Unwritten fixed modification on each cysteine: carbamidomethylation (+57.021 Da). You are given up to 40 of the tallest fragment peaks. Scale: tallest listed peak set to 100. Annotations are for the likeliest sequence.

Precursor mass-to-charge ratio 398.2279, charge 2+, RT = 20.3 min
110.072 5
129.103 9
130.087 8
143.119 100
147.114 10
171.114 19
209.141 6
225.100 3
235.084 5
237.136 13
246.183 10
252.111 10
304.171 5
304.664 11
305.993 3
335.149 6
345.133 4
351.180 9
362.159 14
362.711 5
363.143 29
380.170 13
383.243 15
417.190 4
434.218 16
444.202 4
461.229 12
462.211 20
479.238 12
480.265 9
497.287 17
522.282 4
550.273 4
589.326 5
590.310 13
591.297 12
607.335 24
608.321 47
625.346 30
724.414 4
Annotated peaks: y1 at 147.11; y2 at 246.18; y3 at 383.24; y4 at 497.29; y5 at 625.35; y6 at 724.41; y6²⁺ at 362.71; b2 at 171.11; b5 at 550.27; y1-H2O at 129.10; y1-NH3 at 130.09; y4-NH3 at 480.27; y5-NH3 at 608.32; y5-NH3²⁺ at 304.66; a2 at 143.12; a5 at 522.28; int(HV-CO) at 209.14; int(HV) at 237.14; int(NH) at 252.11; int(NHV) at 351.18; int(QNH) at 380.17; int(VQNH) at 479.24; immonium H at 110.07
Assignment: AVQNHVK
P(correct): 99%
Mods: none; Formula: C34H58N12O10; Theoretical neutral mass: 794.4399 Da; Precursor mass error: +1.7 ppm; Cleavages seen: 6 of 6; Source protein: Thioredoxin reductase 2, mitochondrial (TXNRD2, Q9NNW7); Order not shown by the fragments: none

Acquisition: Sample from Homo sapiens. The method of fragmentation was HCD.